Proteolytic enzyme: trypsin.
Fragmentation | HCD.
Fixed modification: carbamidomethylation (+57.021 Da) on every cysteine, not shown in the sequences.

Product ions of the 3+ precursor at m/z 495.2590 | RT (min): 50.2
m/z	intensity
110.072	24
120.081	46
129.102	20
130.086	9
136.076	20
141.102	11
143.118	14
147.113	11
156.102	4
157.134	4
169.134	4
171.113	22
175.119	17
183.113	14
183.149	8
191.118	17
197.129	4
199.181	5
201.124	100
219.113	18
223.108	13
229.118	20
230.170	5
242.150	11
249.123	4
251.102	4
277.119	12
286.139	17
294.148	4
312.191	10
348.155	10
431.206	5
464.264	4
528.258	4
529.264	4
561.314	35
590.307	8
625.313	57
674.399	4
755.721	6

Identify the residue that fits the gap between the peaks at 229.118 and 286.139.
The gap comes to 57.021. The residue that fits is glycine (G), residue mass 57.021.

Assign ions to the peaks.
y1: 147.113
y2: 294.148
y3: 431.206
y4: 528.258
y5: 625.313
b2: 229.118
b3: 286.139
y1-H2O: 129.102
y1-NH3: 130.086
y2-NH3: 277.119
y4-CH4SO: 464.264
y5-CH4SO: 561.314
y6-CH4SO: 674.399
a2: 201.124
internal LG-CO: 143.118
internal LG: 171.113
internal AF-CO: 191.118
internal AF: 219.113
internal GLA: 242.150
internal AFE: 348.155
imm(H): 110.072
imm(F): 120.081

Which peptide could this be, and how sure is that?
#1 DLGLAFEIPPHM[Oxidation]K [confident, 99%]

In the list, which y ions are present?
y1, y2, y3, y4 and y5.

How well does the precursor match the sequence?
Compared with the calculated m/z (495.2586), the error amounts to +0.7 ppm.